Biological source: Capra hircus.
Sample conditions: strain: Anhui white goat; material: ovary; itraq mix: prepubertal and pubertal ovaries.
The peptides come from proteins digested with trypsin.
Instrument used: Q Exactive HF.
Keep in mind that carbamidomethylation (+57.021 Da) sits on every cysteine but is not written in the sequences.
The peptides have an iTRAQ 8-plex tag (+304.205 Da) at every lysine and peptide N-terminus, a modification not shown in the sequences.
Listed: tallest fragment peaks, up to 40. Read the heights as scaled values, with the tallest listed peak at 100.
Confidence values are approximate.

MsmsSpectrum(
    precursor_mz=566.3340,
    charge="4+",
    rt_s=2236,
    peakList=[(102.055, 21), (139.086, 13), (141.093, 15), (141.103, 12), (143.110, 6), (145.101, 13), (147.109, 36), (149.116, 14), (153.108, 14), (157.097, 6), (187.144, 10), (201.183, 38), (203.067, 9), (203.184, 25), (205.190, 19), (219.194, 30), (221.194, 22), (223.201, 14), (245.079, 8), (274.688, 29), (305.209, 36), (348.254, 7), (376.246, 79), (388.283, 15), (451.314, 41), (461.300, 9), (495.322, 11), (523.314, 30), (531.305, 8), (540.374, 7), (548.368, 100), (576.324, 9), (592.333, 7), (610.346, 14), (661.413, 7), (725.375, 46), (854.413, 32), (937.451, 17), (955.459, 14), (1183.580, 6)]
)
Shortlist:
1) AFSDETLDKVPK - secure
Molecular formula: C81[13C]21H168N23[15N]3O30
Theoretical neutral mass: 2261.3035 Da
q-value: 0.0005
Neutral mass: 2261.307 Da
Stretches of unproven order: L7-D8, K9-V10
Ions assigned:
* 451.31 = y1
* 548.37 = y2
* 274.69 = y2^2
* 540.37 = y4^2
* 376.25 = b1
* 523.31 = b2
* 610.35 = b3
* 725.38 = b4
* 854.41 = b5
* 955.46 = b6
* 1183.58 = b8
* 592.33 = b3-18
* 937.45 = b6-18
* 348.25 = a1
* 495.32 = a2
* 203.07 = internal-SD
* 661.41 = internal-LDK
* 102.06 = immonium E
* 305.21 = cleaved tag